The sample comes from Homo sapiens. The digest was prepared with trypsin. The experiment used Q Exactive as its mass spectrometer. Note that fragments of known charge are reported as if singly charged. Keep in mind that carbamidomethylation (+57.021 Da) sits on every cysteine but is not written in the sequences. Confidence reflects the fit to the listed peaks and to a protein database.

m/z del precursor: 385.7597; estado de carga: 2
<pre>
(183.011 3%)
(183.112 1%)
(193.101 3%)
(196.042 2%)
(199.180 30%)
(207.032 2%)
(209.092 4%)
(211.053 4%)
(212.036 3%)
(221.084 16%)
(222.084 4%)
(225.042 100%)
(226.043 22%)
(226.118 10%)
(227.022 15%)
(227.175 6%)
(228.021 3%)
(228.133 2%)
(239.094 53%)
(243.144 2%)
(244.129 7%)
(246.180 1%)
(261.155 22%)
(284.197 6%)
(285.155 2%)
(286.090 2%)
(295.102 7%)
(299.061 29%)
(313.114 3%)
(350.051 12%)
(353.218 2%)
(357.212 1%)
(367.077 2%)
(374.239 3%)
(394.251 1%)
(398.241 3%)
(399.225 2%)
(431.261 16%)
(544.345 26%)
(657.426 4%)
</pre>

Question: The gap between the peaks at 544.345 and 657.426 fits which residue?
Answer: For a gap of 113.081, the match is leucine or isoleucine (L/I), with residue mass 113.084.

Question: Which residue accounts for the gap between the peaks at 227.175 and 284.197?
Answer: The step is 57.022; glycine (G) has residue mass 57.021 and matches it.

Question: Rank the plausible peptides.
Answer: LIGIINK (prob. 0.85)

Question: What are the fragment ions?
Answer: 199.18: a2 | 227.18: b2 | 243.14: y2-H2O | 244.13: y2-NH3 | 261.16: y2 | 284.20: b3 | 357.21: y3-NH3 | 374.24: y3 | 398.24: GIIN internal | 544.35: y5 | 657.43: y6

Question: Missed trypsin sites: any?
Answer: No.